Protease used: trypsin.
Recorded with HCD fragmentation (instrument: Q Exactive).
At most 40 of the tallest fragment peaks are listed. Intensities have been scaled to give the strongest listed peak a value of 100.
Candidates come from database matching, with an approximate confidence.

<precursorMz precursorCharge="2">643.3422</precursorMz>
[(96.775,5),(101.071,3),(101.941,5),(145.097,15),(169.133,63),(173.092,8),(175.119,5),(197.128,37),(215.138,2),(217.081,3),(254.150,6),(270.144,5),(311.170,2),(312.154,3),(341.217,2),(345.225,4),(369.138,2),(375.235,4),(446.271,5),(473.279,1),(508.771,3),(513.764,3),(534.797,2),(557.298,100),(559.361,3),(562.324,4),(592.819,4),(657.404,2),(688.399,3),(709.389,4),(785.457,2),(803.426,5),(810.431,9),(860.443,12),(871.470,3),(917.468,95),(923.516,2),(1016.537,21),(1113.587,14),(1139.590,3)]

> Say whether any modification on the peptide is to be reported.
Yes, formylation on S7.

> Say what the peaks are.
557.298 [y11++], 917.468 [y9+], 169.133 [internal PV-CO], 197.128 [internal PV], 1016.537 [y10+], 145.097 [a2+], 1113.587 [y11+], 860.443 [y8+], 173.092 [b2+], 254.150 [internal PVG], 270.144 [b3+], 803.426 [y7+], 175.119 [y1+], 446.271 [y4+], 592.819 [y12++], 375.235 [y3+], 559.361 [y5+], 508.771 [y10++], 688.399 [y6+], 311.170 [internal PVGG]

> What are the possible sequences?
TAPVGGS[+27.9949]ELASLR
Reliability: good

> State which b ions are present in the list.
b2 and b3.

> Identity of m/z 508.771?
The peak at m/z 508.771 is y10++: the last 10 residues (VGGSELASLR), charge 2+.

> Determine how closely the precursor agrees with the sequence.
The theoretical value, m/z 643.3410, yields a relative error of +1.9 ppm.

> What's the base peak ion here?
m/z 557.298, ion y11++, the last 11 residues (PVGGSELASLR), charge 2+.